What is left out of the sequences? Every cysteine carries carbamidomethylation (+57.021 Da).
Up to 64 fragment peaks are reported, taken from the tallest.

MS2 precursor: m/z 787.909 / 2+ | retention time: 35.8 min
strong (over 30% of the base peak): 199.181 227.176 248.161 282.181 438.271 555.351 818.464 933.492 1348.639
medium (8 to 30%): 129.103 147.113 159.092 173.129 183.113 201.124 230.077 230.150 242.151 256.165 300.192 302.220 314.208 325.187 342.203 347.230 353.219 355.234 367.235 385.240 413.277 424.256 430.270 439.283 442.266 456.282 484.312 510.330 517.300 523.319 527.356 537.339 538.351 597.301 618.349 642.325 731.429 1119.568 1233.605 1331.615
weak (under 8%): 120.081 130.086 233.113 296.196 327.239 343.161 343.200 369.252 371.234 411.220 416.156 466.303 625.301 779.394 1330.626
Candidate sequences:
1. LLDNWDSLTST[Dehydrated]VTK (moderate, 75%)
2. LLDNWDSLTS[Dehydrated]TVTK (very low, 10%)
Precursor neutral mass: 1573.803 Da
Annotated peaks, taking the likeliest candidate: 147.113: y1; 248.161: y2; 347.230: y3; 430.270: y4; 517.300: y5; 618.349: y6; 731.429: y7; 818.464: y8; 933.492: y9; 1119.568: y10; 1233.605: y11; 1348.639: y12; 227.176: b2; 342.203: b3; 642.325: b5; 129.103: y1-H2O; 130.086: y1-NH3; 230.150: y2-H2O; 1330.626: y12-H2O; 1331.615: y12-NH3; 625.301: b5-NH3; 199.181: a2; 314.208: a3; 779.394: parent-NH3^2+; 173.129: int(SL-CO); 183.113: int(T[Dehydrated]V); 201.124: int(SL); 230.077: int(DN); 343.161: int(LDN); 416.156: int(DNW); 159.092: immonium W

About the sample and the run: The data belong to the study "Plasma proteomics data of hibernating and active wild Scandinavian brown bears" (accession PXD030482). The specimen is from Ursus arctos arctos. Sample conditions: material: blood plasma (EDTA); extract: 50K MWCO filter permeate. Cleaved with trypsin. MS instrument: Q Exactive HF | fragmentation: HCD.